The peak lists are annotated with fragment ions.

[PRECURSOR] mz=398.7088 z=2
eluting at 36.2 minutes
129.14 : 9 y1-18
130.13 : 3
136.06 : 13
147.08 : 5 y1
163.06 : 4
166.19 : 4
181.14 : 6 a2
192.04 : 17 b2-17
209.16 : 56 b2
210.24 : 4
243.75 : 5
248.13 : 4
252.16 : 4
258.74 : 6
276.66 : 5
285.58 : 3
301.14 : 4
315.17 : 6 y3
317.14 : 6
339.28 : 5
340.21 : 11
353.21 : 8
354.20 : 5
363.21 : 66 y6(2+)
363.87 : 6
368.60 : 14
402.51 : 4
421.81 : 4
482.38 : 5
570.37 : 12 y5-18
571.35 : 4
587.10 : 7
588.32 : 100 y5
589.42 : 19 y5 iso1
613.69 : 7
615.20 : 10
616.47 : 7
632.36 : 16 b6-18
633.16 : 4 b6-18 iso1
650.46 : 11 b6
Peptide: AHWSPAK
Probability correct: 99%
Modified residues: none
Formula: C37H53N11O9
Monoisotopic mass: 795.4028 Da
Mass error: +0.3 ppm
Intensity explained: 67%
Bonds covered: 4 of 6
Protein: Apolipoprotein B-100 (APOB, P04114)
Position in protein: 1139-1145
Specificity: one end was not made by the enzyme
Residues the ladder does not order: W3-S4, P5-A6

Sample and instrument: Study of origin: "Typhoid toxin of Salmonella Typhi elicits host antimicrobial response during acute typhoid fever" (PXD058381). The material is from Homo sapiens. Sample details: material: blood plasma, immunodepleted of 14 abundant proteins. Digestion: trypsin. MS instrument: LTQ Orbitrap Elite | fragmentation: CID. Fragment tolerance: 0.5 m/z.